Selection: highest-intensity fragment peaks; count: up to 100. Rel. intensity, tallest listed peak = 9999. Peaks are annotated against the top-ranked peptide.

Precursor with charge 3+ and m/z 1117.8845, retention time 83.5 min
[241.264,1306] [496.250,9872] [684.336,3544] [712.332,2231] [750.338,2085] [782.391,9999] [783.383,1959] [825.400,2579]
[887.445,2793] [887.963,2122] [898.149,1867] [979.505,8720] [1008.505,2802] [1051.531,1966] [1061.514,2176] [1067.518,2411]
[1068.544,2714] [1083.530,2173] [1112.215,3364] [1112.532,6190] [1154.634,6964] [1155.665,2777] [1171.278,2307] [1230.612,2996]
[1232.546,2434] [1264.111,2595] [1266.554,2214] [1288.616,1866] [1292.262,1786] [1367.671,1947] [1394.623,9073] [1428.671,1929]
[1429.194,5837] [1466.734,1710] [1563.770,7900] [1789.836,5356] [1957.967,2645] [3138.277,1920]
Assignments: 496.25: y4 | 712.33: y6 +TD | 825.40: y7 +L | 1067.52: y9 +EL | 1230.61: y10 +Y | 1367.67: y11 +H | 684.34: y11++ | 1466.73: y12 +V | 1563.77: y13 +P | 782.39: y13++ | 887.45: y15++ +PL | 1957.97: y17 +PS | 979.51: y17++ | 750.34: b6 | 1266.55: b10 | 1394.62: b11 +Q | 1061.51: b18++ | 1264.11: b21++ +YEL | 1428.67: b24++ +LTD | 1112.22: precursor-NH3+++
Peptide matches:
  AEETRYPQQYQPSPLPVHYELLTDGYTR - probable, 90%
PTMs: none | Chemical formula: C151H223N39O48 | Calculated mass: 3350.6208 Da | Backbone bonds with an ion: 12 of 27 | Protein: Putative RNA-binding protein 15B (RBM15B, Q8NDT2) | Location: 492-519 | Protein's organism: Homo sapiens | Neutral mass: 3350.632 Da | Order not fixed by the main ion series: A1-Y6, P7-Y10, P12-S13, P14-L15, E20-L21, T23-D24, G25-R28

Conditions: Origin (species): Homo sapiens. The sample: strain: U2OS; treatment: untreated; time: 0 h; extract: His10-SUMO-2 conjugate purification (denaturing). For digestion, trypsin was used. Fragmentation used: HCD.